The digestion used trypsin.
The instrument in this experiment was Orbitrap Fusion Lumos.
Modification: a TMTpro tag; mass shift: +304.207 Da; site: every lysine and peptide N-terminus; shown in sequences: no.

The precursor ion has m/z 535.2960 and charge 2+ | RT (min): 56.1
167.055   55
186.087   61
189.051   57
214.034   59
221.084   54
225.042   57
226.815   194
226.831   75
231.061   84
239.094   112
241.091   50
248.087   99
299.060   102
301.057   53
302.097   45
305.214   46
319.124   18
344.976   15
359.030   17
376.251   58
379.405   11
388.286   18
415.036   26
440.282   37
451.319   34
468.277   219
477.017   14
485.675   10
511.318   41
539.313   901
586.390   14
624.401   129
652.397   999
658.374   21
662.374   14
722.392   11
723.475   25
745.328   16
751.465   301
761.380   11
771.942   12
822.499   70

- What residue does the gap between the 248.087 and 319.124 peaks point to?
  A gap of 71.037 fits alanine (A), residue mass 71.037.

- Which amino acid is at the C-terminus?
  D, aspartate.

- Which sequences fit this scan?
  1. YAIVAND - strong

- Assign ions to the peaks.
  {"b3": 652.397, "b2": 539.313, "b4": 751.465, "b1": 468.277, "a3": 624.401, "y2": 248.087, "y2-NH3": 231.061, "b5": 822.499, "int AN": 186.087, "cleaved tag": 305.214, "y3-NH3": 302.097, "a2": 511.318, "a1": 440.282, "a4": 723.475, "y3": 319.124}

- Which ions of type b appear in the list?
  b1, b2, b3, b4 and b5.

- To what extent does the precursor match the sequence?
  The expected m/z is 535.2961, making the error -0.2 ppm.

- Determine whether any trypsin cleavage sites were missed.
  None.

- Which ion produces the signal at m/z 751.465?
  m/z 751.465: b4, the first 4 residues (YAIV), charge 1+.